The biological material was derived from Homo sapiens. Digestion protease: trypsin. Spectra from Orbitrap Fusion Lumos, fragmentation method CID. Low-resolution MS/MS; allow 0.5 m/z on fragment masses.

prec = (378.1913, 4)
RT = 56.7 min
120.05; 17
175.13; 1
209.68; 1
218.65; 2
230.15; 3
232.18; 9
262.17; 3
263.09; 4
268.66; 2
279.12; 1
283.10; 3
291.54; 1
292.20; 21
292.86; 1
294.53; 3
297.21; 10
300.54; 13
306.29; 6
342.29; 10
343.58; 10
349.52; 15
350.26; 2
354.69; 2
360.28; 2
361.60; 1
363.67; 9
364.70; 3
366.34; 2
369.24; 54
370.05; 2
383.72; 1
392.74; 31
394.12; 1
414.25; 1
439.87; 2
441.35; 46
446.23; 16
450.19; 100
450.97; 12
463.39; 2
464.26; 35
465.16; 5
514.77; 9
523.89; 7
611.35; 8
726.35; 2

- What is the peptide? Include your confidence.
  [TMT6plex]-FSFDTFSHHR, probability 0.99

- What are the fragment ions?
  immonium F at 120.05, y4^2 at 268.66, y7^3 at 300.54, y5^2 at 342.29, b4^2 at 363.67, y6^2 at 392.74, y7-18^2 at 441.35, b2-18 or b9^3 at 446.23, y7^2 at 450.19, b2 at 464.26, b2 iso1 at 465.16, y8-18^2 at 514.77, y8^2 at 523.89, b3 at 611.35

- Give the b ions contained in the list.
  b2, b3 and b4.

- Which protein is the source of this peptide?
  Aldehyde dehydrogenase family 3 member B1 (ALDH3B1, P43353), residues 417 to 426.

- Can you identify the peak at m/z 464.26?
  The peak at m/z 464.26 is the ion b2, which here means the first 2 residues (FS), charge 1+.

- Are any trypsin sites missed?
  The peptide contains none.